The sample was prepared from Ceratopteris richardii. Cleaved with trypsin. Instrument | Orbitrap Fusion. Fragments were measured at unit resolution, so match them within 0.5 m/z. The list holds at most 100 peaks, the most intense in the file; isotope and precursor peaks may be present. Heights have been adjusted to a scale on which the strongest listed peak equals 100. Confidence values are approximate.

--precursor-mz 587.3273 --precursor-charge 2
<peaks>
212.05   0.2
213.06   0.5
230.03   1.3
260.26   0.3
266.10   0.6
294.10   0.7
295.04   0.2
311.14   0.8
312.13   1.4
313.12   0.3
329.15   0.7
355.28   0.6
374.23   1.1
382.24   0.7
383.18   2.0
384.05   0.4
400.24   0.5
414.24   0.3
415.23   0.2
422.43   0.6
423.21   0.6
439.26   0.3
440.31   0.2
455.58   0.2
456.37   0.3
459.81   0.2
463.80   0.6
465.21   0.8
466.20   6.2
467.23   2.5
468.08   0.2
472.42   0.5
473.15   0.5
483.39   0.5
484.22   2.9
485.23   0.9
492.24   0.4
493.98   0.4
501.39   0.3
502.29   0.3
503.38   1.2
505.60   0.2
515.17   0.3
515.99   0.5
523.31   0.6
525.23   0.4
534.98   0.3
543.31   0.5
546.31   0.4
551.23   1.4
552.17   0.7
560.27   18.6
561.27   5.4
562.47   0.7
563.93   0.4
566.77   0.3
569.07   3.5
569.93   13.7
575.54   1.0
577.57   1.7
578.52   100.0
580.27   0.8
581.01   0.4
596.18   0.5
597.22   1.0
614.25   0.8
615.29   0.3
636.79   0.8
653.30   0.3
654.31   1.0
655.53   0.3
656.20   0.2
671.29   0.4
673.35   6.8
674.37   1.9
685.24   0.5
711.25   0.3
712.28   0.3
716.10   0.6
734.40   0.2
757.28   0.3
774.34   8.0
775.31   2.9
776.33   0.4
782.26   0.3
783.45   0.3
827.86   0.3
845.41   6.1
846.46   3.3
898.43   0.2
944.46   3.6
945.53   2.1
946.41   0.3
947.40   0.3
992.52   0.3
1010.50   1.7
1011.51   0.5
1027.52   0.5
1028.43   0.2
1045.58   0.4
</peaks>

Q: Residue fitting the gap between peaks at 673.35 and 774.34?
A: Measured gap 100.99 versus residue mass 101.05: a match to threonine (T).

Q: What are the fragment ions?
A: 578.52 (precursor-H2O 2+) | 560.27 (y(5)) | 774.34 (y(7)) | 673.35 (y(6)) | 845.41 (y(8)) | 561.27 (y(5) 13C) | 944.46 (y(9)) | 846.46 (y(8) 13C) | 484.22 (b(5)-NH3) | 775.31 (y(7) 13C) | 945.53 (y(9) 13C) | 383.18 (b(4)-NH3) | 674.37 (y(6) 13C) | 384.05 (b(4)-NH3 13C)

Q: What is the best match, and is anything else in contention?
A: QTVATIGENIK [0.99]

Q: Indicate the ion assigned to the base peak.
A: Identity of m/z 578.52: precursor-H2O 2+ - the whole peptide after loss of water.

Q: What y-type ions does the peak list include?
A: y5, y6, y7, y8 and y9.